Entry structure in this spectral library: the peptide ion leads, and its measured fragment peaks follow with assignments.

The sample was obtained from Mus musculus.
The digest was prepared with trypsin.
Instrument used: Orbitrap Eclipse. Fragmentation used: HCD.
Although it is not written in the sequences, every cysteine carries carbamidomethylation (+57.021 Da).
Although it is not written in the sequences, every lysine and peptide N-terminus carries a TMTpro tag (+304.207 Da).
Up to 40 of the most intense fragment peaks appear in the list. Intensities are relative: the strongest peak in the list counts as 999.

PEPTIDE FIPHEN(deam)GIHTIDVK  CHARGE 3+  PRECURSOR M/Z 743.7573
110.0714	344	immonium H
230.1703	109	?
235.1191	116	internal-PH
239.1140	134	internal-HT
305.2147	125	tag ion
400.2429	131	b4 2+
424.2880	132	a1
451.3202	449	y1
452.2829	705	b1
499.8015	131	y6-H2O 2+
508.8068	110	y6 2+
522.2777	200	b6 2+
536.2100	110	internal-PHEN(deam)G
537.3723	123	a2
550.3885	480	y2
550.7887	524	b7 2+
565.3669	999	b2
593.3330	227	y13 3+
607.3300	100	b8 2+
607.8322	131	b8 2+ 13C
621.2995	113	?
649.2945	121	internal-PHEN(deam)GI
665.4157	455	y3
675.8600	143	b9 2+
676.3615	150	b9 2+ 13C
717.3786	129	b10-H2O 2+
717.8809	145	b10-H2O 2+ 13C
738.0871	163	precursor-NH3 3+
778.4994	345	y4
832.9500	130	y12 2+
833.4515	234	y12 2+ 13C
840.4396	113	b12 2+
840.9402	177	b12 2+ 13C
879.5468	411	y5
1016.6053	185	y6
1038.0706	102	?
1043.5463	159	b6
1100.5691	151	b7
1185.6588	100	a8
1213.6526	158	b8
Confidence: fairly high

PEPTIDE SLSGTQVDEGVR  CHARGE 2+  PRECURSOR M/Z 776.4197
158.0924	61	y1-NH3
175.1192	194	y1
181.6028	50	?
230.1705	59	?
305.2148	57	tag ion
314.1826	41	y3-NH3
331.2091	327	y3
392.2470	156	b1
442.2413	55	y4-H2O
460.2519	916	y4
505.3310	94	b2
558.2519	41	y5-NH3
575.2794	71	y5
592.3633	95	b3
649.3852	53	b4
674.3478	43	y6
750.4327	100	b5
767.4140	112	precursor-H2O 2+
878.4911	152	b6
960.4745	107	y9
977.5594	82	b7
1047.5073	169	y10
1092.5863	232	b8
1160.5918	151	y11
1221.6290	57	b9
1247.6232	111	?
1278.6503	72	b10
1319.6586	54	?
1322.6683	109	?
1373.6732	142	?
1376.6843	81	?
1379.6931	139	?
1390.6949	642	?
1391.6937	999	?
1393.7042	416	?
1394.7040	604	?
1396.7145	602	?
1397.7118	658	?
1420.6941	45	?
1421.6975	57	?
Confidence: high